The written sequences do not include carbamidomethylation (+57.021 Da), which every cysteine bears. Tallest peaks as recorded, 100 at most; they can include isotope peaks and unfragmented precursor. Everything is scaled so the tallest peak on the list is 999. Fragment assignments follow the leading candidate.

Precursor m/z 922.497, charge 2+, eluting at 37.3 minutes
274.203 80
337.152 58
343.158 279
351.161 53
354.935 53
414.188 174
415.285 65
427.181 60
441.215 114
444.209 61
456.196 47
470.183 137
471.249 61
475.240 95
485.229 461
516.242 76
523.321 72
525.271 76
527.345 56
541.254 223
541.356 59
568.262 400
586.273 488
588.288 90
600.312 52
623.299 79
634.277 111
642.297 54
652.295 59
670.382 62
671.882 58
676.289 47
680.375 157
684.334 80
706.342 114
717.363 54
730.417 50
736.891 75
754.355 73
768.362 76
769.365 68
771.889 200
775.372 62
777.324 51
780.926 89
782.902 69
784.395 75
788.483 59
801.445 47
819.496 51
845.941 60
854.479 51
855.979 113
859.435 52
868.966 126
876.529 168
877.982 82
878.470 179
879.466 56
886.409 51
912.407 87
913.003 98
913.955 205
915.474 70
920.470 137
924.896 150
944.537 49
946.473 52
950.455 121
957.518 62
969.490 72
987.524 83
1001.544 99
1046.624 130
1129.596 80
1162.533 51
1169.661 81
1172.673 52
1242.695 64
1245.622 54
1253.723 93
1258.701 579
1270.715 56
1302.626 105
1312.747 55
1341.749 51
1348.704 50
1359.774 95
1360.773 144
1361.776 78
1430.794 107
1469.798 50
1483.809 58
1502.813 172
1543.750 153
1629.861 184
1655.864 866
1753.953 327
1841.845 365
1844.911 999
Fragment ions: 415.285 y4 | 819.496 y8 | 876.529 y9 +G | 1046.624 y11 +GL | 1258.701 y13 +PD | 1359.774 y14 +T | 680.375 y14++ | 1430.794 y15 +A | 1629.861 y17 +QA | 343.158 b3 +DVQ | 414.188 b4 +A | 485.229 b5 +A | 586.273 b6 +T | 771.889 b16++ | 1655.864 b17 +L | 877.982 b18++ +V | 1341.749 y14-H2O | 1483.809 y16-H2O | 855.979 y18-H2O++ | 568.262 b6-H2O | 950.455 b10-H2O | 706.342 b15-H2O++ | 868.966 b18-H2O++ | 1360.773 y14 iso1 | 1361.776 y14 iso2
Proposed peptides:
* DVQAATPDGLGPHAVLLVA, secure, 99%
Modifications: none
Calculated monoisotopic mass: 1842.9840 Da
From protein: alcohol dehydrogenase (PDIGIT_LOCUS2029, A0A9W4U311)
Precursor neutral mass: 1842.979 Da
Peptide ends: one end was not made by the enzyme

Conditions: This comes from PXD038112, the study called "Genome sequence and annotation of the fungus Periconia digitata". In terms of species, the sample is from Periconia digitata. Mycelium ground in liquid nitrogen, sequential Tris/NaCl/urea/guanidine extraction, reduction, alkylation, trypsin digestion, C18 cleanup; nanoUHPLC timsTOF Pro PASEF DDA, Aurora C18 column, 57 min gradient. Recorded for this sample: strain: Y3 (CNCM I-4278); material: mycelium. Digestion of the proteins employed trypsin. Instrument: timsTOF Pro.